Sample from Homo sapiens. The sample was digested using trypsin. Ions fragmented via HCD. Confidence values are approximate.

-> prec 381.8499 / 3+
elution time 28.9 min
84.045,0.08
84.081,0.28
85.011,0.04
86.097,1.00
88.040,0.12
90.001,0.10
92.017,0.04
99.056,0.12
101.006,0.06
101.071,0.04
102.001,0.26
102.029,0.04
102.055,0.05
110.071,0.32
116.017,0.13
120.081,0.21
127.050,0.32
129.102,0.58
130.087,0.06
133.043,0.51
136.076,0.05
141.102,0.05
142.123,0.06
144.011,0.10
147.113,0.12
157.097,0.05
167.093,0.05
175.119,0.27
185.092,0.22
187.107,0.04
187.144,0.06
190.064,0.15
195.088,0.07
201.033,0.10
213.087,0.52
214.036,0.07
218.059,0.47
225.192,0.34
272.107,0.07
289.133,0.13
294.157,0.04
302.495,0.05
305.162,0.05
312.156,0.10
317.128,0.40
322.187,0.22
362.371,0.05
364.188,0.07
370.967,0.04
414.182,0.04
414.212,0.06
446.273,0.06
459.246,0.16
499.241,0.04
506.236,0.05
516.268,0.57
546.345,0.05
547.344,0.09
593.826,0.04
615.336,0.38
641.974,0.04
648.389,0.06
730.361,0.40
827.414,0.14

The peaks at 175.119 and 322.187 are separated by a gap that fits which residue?
The match is phenylalanine (F): gap 147.068, residue mass 147.068.

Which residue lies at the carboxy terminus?
R, arginine.

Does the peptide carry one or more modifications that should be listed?
The answer is yes: carbamidomethylation on C1.

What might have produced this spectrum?
1. C(cam)GVPDVGHFR | high

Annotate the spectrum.
129.102 int GV-CO
516.268 y4
213.087 int PD
133.043 a1
218.059 b2
730.361 y6
317.128 b3
615.336 y5
110.071 immonium H
175.119 y1
185.092 int PD-CO
322.187 y2
120.081 immonium F
459.246 y3
190.064 a2
827.414 y7
289.133 a3
88.040 immonium D
312.156 int VPD
195.088 int GH
414.212 y7(2+)
157.097 int GV
305.162 y2-NH3
167.093 int GH-CO
506.236 int PDVGH
294.157 int VGH
499.241 y4-NH3
414.182 b4

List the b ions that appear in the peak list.
b2, b3 and b4.

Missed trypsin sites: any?
No missed sites.

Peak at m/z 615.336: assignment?
Assignment for m/z 615.336: y5, i.e. the last 5 residues (VGHFR), charge 1+.